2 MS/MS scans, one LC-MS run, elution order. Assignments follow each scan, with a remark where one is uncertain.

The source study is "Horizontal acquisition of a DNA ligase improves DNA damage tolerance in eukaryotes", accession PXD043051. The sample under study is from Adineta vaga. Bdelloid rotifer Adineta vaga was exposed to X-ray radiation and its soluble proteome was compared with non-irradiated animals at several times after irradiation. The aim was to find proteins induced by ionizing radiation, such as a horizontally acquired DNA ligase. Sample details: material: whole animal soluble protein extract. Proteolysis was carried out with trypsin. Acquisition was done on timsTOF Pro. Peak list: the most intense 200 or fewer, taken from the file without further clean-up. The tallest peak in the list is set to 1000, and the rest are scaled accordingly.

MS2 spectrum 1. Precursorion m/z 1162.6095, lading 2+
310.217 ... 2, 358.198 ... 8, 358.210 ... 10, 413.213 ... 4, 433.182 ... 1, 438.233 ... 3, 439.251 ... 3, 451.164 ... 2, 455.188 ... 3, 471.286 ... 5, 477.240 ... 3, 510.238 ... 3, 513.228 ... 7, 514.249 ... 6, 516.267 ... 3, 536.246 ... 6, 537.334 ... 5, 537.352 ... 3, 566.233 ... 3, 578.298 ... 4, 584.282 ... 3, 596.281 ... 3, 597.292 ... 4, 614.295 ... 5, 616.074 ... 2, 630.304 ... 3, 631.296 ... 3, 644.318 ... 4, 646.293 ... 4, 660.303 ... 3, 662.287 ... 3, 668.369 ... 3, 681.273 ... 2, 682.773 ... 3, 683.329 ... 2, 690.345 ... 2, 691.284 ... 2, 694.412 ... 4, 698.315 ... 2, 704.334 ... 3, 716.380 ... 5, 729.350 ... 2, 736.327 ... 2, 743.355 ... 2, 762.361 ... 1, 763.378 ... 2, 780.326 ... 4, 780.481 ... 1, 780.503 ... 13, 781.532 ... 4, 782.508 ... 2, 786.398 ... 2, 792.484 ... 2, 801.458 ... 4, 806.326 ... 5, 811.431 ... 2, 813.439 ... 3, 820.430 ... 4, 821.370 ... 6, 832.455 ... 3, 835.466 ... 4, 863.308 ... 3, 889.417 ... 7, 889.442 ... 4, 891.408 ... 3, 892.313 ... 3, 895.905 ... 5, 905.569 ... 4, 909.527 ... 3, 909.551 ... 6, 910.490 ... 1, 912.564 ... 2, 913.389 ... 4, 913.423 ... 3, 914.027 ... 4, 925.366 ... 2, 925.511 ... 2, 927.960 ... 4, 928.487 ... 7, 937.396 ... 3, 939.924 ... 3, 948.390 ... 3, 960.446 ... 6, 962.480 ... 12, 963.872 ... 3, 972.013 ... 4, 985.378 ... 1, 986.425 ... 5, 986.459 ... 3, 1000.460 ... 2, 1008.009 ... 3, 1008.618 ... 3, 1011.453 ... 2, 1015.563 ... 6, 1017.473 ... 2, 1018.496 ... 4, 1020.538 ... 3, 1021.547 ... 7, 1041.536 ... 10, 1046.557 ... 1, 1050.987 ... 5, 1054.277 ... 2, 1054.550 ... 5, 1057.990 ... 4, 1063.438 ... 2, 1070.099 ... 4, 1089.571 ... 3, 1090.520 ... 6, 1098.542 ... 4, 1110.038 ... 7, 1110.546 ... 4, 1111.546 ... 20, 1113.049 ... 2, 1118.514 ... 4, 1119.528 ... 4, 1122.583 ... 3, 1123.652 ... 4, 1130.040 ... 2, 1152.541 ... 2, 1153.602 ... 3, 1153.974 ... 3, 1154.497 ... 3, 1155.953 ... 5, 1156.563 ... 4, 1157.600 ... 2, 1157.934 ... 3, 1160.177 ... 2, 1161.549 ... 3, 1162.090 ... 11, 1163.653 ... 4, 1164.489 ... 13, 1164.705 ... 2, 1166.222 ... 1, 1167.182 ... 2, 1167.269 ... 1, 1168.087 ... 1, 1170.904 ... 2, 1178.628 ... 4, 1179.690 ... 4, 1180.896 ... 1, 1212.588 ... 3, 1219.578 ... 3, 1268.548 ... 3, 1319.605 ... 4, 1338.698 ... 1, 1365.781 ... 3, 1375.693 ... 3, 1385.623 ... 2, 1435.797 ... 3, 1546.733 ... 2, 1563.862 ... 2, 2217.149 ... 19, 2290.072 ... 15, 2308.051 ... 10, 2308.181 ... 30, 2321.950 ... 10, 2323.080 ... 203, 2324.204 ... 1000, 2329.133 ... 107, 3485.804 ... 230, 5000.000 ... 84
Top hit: FHVETFQAGQGNVEPIVINPK
Conf.: possible
Other contenders: none
Ions assigned: y3 at 358.210, y4 at 471.286, y7 at 780.503, y8 at 909.551, y9 at 1008.618, y11 at 1179.690, y14 at 1435.797, y15 at 1563.862, y19++ at 1020.538, b5 at 614.295, b7 at 889.417, b8 at 960.446, b9 at 1017.473, b15++ at 821.370, b20++ at 1089.571, y18-NH3++ at 962.480, b5-H2O at 596.281, b6-H2O at 743.355, b9-NH3 at 1000.460, prec-H2O++ at 1153.602, prec at 2324.204

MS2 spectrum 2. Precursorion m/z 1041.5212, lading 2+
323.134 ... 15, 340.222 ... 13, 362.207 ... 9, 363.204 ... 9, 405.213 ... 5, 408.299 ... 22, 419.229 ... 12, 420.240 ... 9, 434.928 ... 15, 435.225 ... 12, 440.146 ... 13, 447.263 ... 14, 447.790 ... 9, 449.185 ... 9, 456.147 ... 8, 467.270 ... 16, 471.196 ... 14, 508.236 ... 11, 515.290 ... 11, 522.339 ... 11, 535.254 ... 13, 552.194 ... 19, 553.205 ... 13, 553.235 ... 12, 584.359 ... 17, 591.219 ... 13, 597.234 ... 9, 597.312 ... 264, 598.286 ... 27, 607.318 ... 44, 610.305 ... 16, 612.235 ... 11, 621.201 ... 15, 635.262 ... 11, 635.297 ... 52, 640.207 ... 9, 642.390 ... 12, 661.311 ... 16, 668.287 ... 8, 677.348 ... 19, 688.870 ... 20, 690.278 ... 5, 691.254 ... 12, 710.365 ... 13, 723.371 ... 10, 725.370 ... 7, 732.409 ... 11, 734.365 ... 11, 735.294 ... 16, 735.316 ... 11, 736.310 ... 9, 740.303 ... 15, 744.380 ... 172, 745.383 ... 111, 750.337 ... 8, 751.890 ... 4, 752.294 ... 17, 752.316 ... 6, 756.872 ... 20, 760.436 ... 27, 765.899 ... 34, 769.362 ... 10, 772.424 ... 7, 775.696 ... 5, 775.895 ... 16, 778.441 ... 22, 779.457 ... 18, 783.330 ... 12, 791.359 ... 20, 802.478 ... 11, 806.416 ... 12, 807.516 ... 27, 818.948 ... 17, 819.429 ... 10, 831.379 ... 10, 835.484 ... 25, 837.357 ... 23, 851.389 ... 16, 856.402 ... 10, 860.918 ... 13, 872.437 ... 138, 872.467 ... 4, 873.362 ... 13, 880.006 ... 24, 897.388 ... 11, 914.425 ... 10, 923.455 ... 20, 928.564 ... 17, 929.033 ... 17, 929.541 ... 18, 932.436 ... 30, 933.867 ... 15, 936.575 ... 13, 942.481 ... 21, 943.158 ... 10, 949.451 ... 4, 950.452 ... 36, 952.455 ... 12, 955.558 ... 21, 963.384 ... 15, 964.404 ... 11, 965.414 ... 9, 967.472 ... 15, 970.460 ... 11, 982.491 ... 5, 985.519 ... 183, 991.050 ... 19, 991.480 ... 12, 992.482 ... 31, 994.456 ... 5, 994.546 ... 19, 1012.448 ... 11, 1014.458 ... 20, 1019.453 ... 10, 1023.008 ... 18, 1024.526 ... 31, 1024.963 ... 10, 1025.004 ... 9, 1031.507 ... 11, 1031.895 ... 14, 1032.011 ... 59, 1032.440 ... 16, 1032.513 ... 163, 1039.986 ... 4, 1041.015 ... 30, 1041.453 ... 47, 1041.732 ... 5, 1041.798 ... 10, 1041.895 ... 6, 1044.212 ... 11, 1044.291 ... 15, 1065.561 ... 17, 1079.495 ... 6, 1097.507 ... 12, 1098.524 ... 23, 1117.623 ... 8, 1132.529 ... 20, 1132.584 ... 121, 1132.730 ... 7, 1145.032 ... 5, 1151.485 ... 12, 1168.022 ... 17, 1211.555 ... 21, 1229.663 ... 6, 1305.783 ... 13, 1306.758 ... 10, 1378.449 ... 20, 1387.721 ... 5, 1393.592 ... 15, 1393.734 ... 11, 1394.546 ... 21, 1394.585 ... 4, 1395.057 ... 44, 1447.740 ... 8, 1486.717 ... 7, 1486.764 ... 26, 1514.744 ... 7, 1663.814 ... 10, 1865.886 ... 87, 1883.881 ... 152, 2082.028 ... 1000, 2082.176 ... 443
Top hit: VVYGDTDSLFIQFPHSTR
Conf.: confident
Other contenders: none
Precursor error: +2.9 ppm
Ions assigned: y3 at 363.204, y5 at 597.312, y6 at 744.380, y7 at 872.437, y8 at 985.519, y9 at 1132.584, y12 at 1447.740, y14 at 1663.814, y15++ at 860.918, y16 at 1883.881, b3 at 362.207, b4 at 419.229, b6 at 635.297, b7 at 750.337, b8 at 837.357, b9 at 950.452, b10 at 1097.507, y13-H2O++ at 765.899, y16-H2O at 1865.886, b9-H2O at 932.436, b10-H2O at 1079.495, prec-H2O++ at 1032.513, prec at 2082.028, y6 isotope at 745.383